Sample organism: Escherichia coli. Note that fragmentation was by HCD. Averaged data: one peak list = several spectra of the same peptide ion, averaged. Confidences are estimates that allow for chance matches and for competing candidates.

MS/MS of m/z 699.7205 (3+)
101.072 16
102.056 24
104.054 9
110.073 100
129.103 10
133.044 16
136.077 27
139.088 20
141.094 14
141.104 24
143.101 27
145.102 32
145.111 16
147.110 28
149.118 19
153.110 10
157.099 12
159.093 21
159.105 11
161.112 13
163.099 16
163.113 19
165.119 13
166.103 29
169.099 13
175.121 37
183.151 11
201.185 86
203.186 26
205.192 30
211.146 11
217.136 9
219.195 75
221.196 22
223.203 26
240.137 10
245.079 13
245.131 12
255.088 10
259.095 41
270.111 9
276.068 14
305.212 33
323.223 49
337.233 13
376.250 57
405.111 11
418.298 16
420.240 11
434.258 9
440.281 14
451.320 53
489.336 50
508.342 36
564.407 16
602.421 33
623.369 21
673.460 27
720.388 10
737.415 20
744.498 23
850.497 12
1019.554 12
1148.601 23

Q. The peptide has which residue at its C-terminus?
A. K, that is, lysine.

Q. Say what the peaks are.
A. 451.32 y1 +K[iTRAQ8plex], 508.34 y2 +G, 623.37 y3 +N[Deamidated], 737.42 y4 +N, 850.50 y5 +L, 376.25 b1 +[iTRAQ8plex]-A, 489.34 b2 +I, 602.42 b3 +I, 673.46 b4 +A, 744.50 b5 +A, 1019.55 b7 +C[Carbamidomethyl]D, 1148.60 b8 +E, 720.39 y4-NH3, 405.11 int(C[Carbamidomethyl]DE), 102.06 imm. E, 133.04 imm. C(cam), 305.21 cleaved tag

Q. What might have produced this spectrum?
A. [iTRAQ8plex]-AIIAAC[Carbamidomethyl]DEVLNN[Deamidated]GK[iTRAQ8plex]
Confidence: 0.99

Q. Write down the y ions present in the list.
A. y1, y2, y3, y4 and y5.

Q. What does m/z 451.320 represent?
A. You are looking at y1 at m/z 451.320, which corresponds to the last residue (K), charge 1+.